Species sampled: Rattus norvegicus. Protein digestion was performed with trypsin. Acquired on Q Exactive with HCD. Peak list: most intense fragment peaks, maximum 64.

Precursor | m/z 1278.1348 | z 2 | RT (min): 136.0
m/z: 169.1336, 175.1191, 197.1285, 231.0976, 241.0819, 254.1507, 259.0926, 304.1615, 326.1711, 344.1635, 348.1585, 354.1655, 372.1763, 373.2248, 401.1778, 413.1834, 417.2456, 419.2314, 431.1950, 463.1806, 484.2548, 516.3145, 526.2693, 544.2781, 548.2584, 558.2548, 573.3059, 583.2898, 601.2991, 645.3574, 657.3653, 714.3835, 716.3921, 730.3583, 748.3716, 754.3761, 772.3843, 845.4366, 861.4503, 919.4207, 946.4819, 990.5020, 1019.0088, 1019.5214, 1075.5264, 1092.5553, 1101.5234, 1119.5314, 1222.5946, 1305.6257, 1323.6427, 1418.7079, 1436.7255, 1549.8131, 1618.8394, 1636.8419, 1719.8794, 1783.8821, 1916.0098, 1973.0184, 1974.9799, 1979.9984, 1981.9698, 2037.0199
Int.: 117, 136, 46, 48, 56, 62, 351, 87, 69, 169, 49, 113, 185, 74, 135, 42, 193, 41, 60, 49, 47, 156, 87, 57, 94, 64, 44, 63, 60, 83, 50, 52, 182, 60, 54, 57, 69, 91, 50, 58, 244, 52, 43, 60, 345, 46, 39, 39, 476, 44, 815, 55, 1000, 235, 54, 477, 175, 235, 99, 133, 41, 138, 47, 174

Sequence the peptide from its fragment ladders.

The 2+ precursor ion, m/z 1278.1348, has neutral mass 2554.255 Da.

We read the y series from the C-terminus, starting from water plus a proton (19.018):
y1 175.1191: +156.1013 = R
y2 304.1615: +129.0424 = E
y3 417.2456: +113.0841 = L/I
y4 516.3145: +99.0689 = V
y5 645.3574: +129.0429 = E
y6 716.3921: +71.0347 = A
y7 845.4366: +129.0445 = E
y8 946.4819: +101.0453 = T
y9 1075.5264: +129.0445 = E
y10 1222.5946: +147.0682 = F
y11 1323.6427: +101.0481 = T
y12 1436.7255: +113.0828 = L/I
y13 1549.8131: +113.0876 = L/I
y14 1636.8419: +87.0288 = S
y15 1783.8821: +147.0402 = M(+15.99)
y17 1979.9984: +196.1163 = a gap, perhaps P + V
y18 2037.0199: +57.0215 = G
Gap between the last y ion and the whole peptide (MH+): 518.24 = a gap that this step does not resolve

b ions read from the N-terminal end; the starting point is a proton (1.007):
b2 259.0926: +258.0853 = possibly E + E
b3 372.1763: +113.0837 = L/I
b? 772.3843: +400.2080 = a gap that this step does not resolve
b? 919.4207: +147.0364 = M(+15.99)
b? 1119.5314: +200.1107 = a gap, perhaps L/I + S, or T + V

b 372.1763 plus y 2037.0199 differs from the neutral mass plus two protons by 147.07 = F

Partial sequence: <258.0853>LFG<196.1163>M(ox)SLLTFETEAEVLER. Mass does not tell L from I, so L stands for either.

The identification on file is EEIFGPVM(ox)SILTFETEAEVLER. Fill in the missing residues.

258.0853 = EE (calculated 258.085)
196.1163 = PV (calculated 196.121)
Its calculated mass is 2554.251 Da, and the precursor gives 2554.255.

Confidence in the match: firm
Assigned peaks: [(169.1336, "int. PV-28"), (175.1191, "y1"), (197.1285, "int. PV"), (231.0976, "a2"), (241.0819, "b2-18"), (254.1507, "int. GPV"), (259.0926, "b2"), (304.1615, "y2"), (344.1635, "int. PVM(ox)"), (348.1585, "int. M(ox)SI"), (354.1655, "b3-18"), (372.1763, "b3"), (417.2456, "y3"), (431.1950, "int. PVM(ox)S"), (516.3145, "y4"), (544.2781, "int. PVM(ox)SI"), (558.2548, "b5-18"), (645.3574, "y5"), (657.3653, "int. PVM(ox)SIL"), (716.3921, "y6"), (754.3761, "b7-18"), (772.3843, "b7"), (845.4366, "y7"), (919.4207, "b8"), (946.4819, "y8"), (990.5020, "y17(2+)"), (1019.0088, "y18(2+)"), (1075.5264, "y9"), (1092.5553, "y19(2+)"), (1101.5234, "b10-18"), (1119.5314, "b10"), (1222.5946, "y10"), (1305.6257, "y11-18"), (1323.6427, "y11"), (1418.7079, "y12-18"), (1436.7255, "y12"), (1549.8131, "y13"), (1618.8394, "y14-18"), (1636.8419, "y14"), (1719.8794, "y15-64"), (1783.8821, "y15"), (1916.0098, "y17-64"), (1973.0184, "y18-64"), (1979.9984, "y17"), (2037.0199, "y18")]